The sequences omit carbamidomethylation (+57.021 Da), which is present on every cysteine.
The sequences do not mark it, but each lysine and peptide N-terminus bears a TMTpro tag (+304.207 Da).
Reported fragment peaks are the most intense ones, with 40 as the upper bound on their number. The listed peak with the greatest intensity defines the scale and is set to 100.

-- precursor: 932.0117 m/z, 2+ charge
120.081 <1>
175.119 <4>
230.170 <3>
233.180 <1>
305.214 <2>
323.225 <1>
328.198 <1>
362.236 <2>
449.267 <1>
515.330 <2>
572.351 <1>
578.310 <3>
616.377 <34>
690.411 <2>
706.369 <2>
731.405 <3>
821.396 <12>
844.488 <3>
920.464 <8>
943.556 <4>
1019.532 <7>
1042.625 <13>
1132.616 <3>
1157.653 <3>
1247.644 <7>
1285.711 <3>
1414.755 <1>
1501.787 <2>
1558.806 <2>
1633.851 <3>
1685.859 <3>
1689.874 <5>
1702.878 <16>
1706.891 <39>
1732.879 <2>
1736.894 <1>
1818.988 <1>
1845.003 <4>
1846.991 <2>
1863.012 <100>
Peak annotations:
y1+ 175.119
y5+ 515.330
y6+ 616.377
y7+ 731.405
y8+ 844.488
y9+ 943.556
y10+ 1042.625
y11+ 1157.653
y12+ 1285.711
y13+ 1414.755
y14+ 1501.787
b1+ 362.236
b2+ 449.267
b3+ 578.310
b4+ 706.369
b5+ 821.396
b6+ 920.464
b7+ 1019.532
b8+ 1132.616
b9+ 1247.644
y3-NH3+ 328.198
precursor+ 1863.012
cleaved tag 305.214
Possible sequences: {"GSEQDVVIDTGLGLR": 0.99}
Modifications: only the fixed ones; Theoretical neutral mass: 1862.0070 Da; Error: +1.0 ppm; Bonds covered: 11 of 14; Species: Rattus norvegicus; Neutral mass: 1862.009 Da; Residues the ladder does not order: G11-L14

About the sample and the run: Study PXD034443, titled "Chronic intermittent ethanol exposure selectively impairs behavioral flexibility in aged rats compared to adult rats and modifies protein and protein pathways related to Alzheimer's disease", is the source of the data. Species: Rattus norvegicus. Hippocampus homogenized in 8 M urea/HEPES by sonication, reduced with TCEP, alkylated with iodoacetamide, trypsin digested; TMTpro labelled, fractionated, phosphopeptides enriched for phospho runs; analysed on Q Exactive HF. Recorded for this sample: material: hippocampus; time: young adult (8 weeks old at start); tmt mix: ethanol gavage and water gavage rats; fraction: 16. Protein digestion was performed with trypsin. Mass spectrometer used: Q Exactive HF.